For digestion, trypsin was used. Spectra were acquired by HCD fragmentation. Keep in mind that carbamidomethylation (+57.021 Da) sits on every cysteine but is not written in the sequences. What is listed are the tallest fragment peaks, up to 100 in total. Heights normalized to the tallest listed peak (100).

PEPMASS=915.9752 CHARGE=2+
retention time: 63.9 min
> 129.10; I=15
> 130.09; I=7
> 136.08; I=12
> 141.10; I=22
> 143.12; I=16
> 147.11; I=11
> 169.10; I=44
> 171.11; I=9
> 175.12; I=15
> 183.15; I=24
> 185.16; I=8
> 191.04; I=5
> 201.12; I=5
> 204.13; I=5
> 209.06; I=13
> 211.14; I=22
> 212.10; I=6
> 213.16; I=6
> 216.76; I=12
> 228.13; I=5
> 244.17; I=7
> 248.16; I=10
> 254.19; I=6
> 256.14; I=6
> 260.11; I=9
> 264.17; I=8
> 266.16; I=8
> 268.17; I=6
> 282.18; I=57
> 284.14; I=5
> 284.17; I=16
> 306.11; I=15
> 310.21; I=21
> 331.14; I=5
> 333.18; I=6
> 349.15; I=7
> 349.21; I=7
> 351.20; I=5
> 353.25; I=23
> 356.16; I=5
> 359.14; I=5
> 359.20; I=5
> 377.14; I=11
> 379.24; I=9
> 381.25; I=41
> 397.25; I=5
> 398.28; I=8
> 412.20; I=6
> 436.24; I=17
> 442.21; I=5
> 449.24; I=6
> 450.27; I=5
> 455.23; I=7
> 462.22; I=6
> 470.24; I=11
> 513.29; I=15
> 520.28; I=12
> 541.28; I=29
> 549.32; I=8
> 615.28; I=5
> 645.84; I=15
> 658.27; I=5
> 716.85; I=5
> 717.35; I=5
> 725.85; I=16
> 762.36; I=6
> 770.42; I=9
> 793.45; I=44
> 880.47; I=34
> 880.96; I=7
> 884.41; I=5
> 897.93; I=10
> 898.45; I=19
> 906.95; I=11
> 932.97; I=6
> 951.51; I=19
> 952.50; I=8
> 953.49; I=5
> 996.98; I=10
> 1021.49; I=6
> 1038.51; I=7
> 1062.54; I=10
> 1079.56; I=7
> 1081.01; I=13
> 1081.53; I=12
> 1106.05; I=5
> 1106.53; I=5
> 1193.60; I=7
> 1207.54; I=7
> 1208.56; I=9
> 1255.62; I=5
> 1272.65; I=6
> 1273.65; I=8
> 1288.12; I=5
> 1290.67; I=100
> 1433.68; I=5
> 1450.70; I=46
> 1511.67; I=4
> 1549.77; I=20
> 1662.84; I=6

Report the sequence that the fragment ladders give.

Precursor at m/z 915.9752 and 2+, hence neutral mass 1829.936 Da.

Reading from the C-terminal end, the y series starts at water plus a proton (19.018):
y1 147.11: +128.09 = K
y2 248.16: +101.05 = T
y3 349.21: +101.05 = T
y4 436.24: +87.03 = S
y5 549.32: +113.08 = L/I
y7 793.45: +244.13 = a gap consistent with F + P, or L/I + M
y8 880.47: +87.02 = S
y9 951.51: +71.04 = A
y10 1079.56: +128.05 = Q
y11 1193.60: +114.04 = N
y12 1290.67: +97.07 = P
y13 1450.70: +160.03 = C(+57.02)
y14 1549.77: +99.07 = V
y15 1662.84: +113.07 = L/I
Delta mass, final y ion to intact peptide (MH+): 168.10 = a gap consistent with A + P

b series, read from the N-terminus, beginning at a proton (1.007):
b2 169.10: +168.09 = a gap consistent with A + P
b3 282.18: +113.08 = L/I
b4 381.25: +99.07 = V
b5 541.28: +160.03 = C(+57.02)
b 1038.51: +497.23 = a stretch of undetermined residues

Reading, N- to C-terminus: <gap 168.09>LVCPNQAS<gap 244.13>LSTTK (unresolved stretches are given as masses). Each L may be isoleucine.

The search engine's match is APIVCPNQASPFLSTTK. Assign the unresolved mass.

AP weighs 168.090, for the gap of 168.09.
PF weighs 244.121, for the gap of 244.13.
The peptide's calculated mass is 1829.935 Da.

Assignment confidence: 0.99
Fragment assignments: y(1) 147.11, y(2) 248.16, y(3) 349.21, y(4) 436.24, y(5) 549.32, y(7) 793.45, y(8) 880.47, y(9) 951.51, y(10) 1079.56, y(11) 1193.60, y(12) 1290.67, y(12)++ 645.84, y(13) 1450.70, y(13)++ 725.85, y(14) 1549.77, y(15) 1662.84, b(2) 169.10, b(3) 282.18, b(4) 381.25, b(5) 541.28, b(10) 1038.51, y(1)-H2O 129.10, y(1)-NH3 130.09, y(10)-NH3 1062.54, y(12)-H2O 1272.65, y(12)-NH3 1273.65, y(13)-NH3 1433.68, y(13)-H2O++ 716.85, y(13)-NH3++ 717.35, b(3)-H2O 264.17, b(10)-NH3 1021.49, a(2) 141.10, a(3) 254.19, a(4) 353.25, a(5) 513.29, internal PI-CO 183.15, internal IV-CO 185.16, internal LS 201.12, internal PI 211.14, internal PN 212.10, internal IV 213.16, internal VC 260.11, internal PIV 310.21, internal FLST 449.24, internal PIVC 470.24